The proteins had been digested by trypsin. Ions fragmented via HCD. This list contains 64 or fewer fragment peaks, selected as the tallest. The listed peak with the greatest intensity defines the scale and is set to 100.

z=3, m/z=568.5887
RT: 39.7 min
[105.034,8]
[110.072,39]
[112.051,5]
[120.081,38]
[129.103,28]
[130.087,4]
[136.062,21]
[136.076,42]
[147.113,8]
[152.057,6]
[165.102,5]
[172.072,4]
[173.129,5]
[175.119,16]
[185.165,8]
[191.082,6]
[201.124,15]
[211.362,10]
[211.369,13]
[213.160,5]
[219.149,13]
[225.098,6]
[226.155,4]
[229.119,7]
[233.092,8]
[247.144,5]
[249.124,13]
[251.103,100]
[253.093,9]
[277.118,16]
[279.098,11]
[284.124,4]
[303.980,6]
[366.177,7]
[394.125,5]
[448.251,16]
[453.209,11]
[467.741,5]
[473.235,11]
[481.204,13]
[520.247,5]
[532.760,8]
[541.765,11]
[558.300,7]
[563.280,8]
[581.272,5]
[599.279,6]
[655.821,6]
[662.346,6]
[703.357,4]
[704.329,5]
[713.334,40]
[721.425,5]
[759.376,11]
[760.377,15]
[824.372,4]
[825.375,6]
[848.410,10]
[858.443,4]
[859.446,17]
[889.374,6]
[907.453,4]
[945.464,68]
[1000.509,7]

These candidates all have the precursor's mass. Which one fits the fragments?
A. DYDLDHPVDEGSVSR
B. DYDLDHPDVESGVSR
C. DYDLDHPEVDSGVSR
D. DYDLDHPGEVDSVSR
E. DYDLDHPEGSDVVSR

D, peptide DYDLDHPGEVDSVSR. Totals of matched b and y ions: 11 for A, 10 for B, 10 for C, 13 for D and 11 for E.

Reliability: very strong
What each peak is: 110.07 is imm(H), 136.08 is imm(Y), 175.12 is y1, 201.12 is DL-CO internal, 225.10 is DH-CO internal, 229.12 is DL internal, 251.10 is a2, 253.09 is DH internal, 279.10 is b2, 284.12 is PGE internal, 366.18 is LDH internal, 394.13 is b3, 448.25 is y4, 473.24 is y9++, 481.20 is DLDH internal, 532.76 is y10-H2O++, 541.77 is y10++, 563.28 is y5, 599.28 is y11++, 655.82 is y12++, 662.35 is y6, 704.33 is y13-H2O++, 713.33 is y13++, 848.41 is y8, 945.46 is y9